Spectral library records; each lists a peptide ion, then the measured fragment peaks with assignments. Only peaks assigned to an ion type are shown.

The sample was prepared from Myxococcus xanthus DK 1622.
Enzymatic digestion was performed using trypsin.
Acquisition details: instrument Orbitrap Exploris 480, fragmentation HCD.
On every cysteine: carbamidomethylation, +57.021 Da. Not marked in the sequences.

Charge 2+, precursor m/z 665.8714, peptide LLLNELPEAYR
[
	318.160=3 y5++
	338.182=2 y2+
	339.165=2 internal LNE-H2O
	340.259=6 b3+
	341.218=3 internal LLN
	357.177=23 internal LNE
	374.704=1 y6++
	409.218=7 y3+
	437.278=3 b4-NH3+
	454.232=1 internal NELP
	454.302=2 b4+
	470.261=11 internal LLNE
	552.791=1 y9++
	565.337=1 b5-H2O+
	566.321=6 b5-NH3+
	583.345=8 b5+
	618.285=3 y5-NH3+
	635.315=100 y5+
	668.438=1 a6+
	696.435=1 b6+
	748.399=37 y6+
	859.439=3 y7-H2O+
	877.441=24 y7+
	974.453=4 y8-NH3+
	991.484=62 y8+
	1087.550=6 y9-NH3+
	1104.568=53 y9+
	1217.656=2 y10+
]
Posterior probability: 99%

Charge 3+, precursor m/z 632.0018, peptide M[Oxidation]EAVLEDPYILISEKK
[
	277.087=50 b2+
	320.124=56 a3+
	348.121=52 b3+
	406.770=27 y7-H2O++
	491.289=36 y4+
	545.827=58 y9++
	560.282=31 b5+
	604.366=67 y5+
	717.451=81 y6+
	724.410=38 y12++
	804.359=31 b7+
	812.529=100 y7-H2O+
	830.529=57 y7+
	1090.662=31 y9+
]
Posterior probability: 99%